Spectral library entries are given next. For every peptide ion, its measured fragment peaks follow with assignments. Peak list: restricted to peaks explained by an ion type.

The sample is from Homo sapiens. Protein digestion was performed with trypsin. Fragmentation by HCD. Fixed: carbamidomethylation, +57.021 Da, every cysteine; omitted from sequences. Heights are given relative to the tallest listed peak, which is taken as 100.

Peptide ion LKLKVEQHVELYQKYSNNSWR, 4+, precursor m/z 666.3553
mz:101.071; height:10; ion:Q immonium | mz:110.071; height:31; ion:H immonium | mz:136.075; height:65; ion:Y immonium | mz:175.118; height:20; ion:y1
mz:225.159; height:10; ion:b2-NH3 | mz:229.117; height:16; ion:int. VE | mz:237.134; height:8; ion:int. HV | mz:242.185; height:56; ion:b2
mz:243.133; height:8; ion:int. EL | mz:292.129; height:18; ion:int. YQ | mz:337.260; height:8; ion:b3-H2O | mz:355.269; height:18; ion:b3
mz:361.198; height:10; ion:y2 | mz:448.229; height:14; ion:y3 | mz:488.801; height:14; ion:b8²⁺ | mz:494.234; height:8; ion:int. VEQH
mz:527.754; height:15; ion:y8²⁺ | mz:538.333; height:12; ion:b9²⁺ | mz:562.272; height:18; ion:y4 | mz:602.857; height:23; ion:b10²⁺
mz:659.395; height:13; ion:b11²⁺ | mz:673.312; height:14; ion:y10²⁺ | mz:676.312; height:25; ion:y5 | mz:729.859; height:11; ion:y11²⁺
mz:740.923; height:11; ion:b12²⁺ | mz:763.346; height:96; ion:y6 | mz:770.052; height:11; ion:y18³⁺ | mz:794.375; height:13; ion:y12²⁺
mz:807.747; height:13; ion:y19³⁺ | mz:843.911; height:10; ion:y13²⁺ | mz:912.449; height:12; ion:y14²⁺ | mz:926.407; height:100; ion:y7
mz:1054.506; height:37; ion:y8 | mz:1090.525; height:11; ion:y17²⁺ | mz:1182.563; height:10; ion:y9 | mz:1345.636; height:11; ion:y10
Estimated confidence: almost certain, 99%